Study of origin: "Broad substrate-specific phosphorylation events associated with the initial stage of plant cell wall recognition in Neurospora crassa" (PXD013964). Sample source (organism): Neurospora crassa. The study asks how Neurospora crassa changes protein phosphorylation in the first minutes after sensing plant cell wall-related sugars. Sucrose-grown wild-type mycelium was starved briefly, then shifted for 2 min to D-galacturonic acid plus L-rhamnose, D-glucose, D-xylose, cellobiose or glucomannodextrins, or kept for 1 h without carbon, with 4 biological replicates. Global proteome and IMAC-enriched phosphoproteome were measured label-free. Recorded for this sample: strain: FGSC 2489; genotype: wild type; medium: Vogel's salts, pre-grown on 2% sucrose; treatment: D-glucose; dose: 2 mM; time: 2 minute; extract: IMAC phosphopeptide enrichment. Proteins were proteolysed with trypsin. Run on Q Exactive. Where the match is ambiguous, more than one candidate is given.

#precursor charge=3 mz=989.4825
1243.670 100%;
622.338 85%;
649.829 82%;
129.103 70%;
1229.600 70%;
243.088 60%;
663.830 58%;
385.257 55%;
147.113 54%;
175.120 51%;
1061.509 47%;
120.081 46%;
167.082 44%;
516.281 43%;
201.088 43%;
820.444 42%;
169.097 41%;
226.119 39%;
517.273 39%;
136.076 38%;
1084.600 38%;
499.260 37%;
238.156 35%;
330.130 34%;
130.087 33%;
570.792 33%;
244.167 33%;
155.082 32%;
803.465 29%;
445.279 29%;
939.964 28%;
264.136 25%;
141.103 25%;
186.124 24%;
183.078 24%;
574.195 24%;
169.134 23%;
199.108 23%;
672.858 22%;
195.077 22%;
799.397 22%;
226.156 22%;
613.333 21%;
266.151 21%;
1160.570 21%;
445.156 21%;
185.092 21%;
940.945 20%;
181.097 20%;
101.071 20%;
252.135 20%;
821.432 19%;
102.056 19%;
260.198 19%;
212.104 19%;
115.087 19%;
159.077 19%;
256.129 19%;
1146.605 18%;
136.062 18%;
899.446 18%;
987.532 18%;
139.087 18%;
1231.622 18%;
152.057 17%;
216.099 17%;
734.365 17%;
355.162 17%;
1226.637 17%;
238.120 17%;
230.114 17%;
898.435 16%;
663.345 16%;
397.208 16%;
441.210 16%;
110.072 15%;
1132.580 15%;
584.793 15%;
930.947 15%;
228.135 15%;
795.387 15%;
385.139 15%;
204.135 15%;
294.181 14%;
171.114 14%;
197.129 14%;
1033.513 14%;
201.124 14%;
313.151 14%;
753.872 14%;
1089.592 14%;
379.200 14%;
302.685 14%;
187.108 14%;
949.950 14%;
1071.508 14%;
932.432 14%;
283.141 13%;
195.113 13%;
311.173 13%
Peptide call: ASPSRPNSTYVS(+79.97)PPTTPGTGQSSAINALK
Assignment confidence: 99%
Modified residues: phosphorylation on S12
Mass error: +2.5 ppm
Matched intensity: 39%
Bond coverage: 15 of 28
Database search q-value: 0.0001
Protein's organism: Neurospora crassa
Precursor neutral mass: 2965.426 Da
Labelled peaks:
  101.07 imm. Q
  129.10 y1-H2O
  130.09 y1-NH3
  136.08 imm. Y
  147.11 y1
  159.08 b2
  216.10 int. GTG
  228.14 a3
  238.12 b3-H2O
  256.13 b3
  260.20 y2
  313.15 int. PGTG
  397.21 int. PPTT
  441.21 b9-NH3^2+
  445.28 y4
  499.26 b5
  613.33 y13-H2O^2+
  622.34 y13^2+
  663.83 b13-H3PO4^2+
  672.86 y14^2+
  803.47 y8
  820.44 y17^2+
  898.44 b9
  899.45 b9 isotope
  1033.51 b21-H3PO4^2+
  1061.51 b10
  1089.59 y11
  1132.58 a11
  1146.61 y12
  1160.57 b11
  1226.64 y13-NH3
  1229.60 b12-H3PO4
  1243.67 y13